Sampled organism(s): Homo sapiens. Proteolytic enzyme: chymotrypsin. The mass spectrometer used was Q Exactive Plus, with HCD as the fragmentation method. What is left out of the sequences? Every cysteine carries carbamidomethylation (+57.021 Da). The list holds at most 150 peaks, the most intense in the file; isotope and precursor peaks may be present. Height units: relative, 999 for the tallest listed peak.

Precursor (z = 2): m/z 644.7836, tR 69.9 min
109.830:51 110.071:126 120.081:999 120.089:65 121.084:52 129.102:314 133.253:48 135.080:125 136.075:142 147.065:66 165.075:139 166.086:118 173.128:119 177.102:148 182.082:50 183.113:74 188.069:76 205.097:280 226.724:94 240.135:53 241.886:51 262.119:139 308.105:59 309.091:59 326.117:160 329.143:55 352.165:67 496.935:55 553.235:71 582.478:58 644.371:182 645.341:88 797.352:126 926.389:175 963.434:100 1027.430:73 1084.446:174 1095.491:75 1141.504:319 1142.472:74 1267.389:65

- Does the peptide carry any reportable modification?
  The answer is no.

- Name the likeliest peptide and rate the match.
  FGGTEDRLSCF [99%]

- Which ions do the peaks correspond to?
  F immonium = 120.08 | y10 = 1141.50 | b2 = 205.10 | y7 = 926.39 | y2 = 326.12 | a2 = 177.10 | b3 = 262.12 | y6 = 797.35 | y1 = 166.09 | b9 = 963.43 | y8 = 1027.43 | b10-H2O++ = 553.24 | y2-H2O = 308.11 | F immonium iso1 = 121.08

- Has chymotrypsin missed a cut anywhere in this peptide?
  Count: 2. Location: after F1 and L8.

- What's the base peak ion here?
  m/z 120.081: F immonium, the immonium ion of phenylalanine.

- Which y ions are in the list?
  y1, y2, y6, y7, y8 and y10.

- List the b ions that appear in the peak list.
  b2, b3 and b9.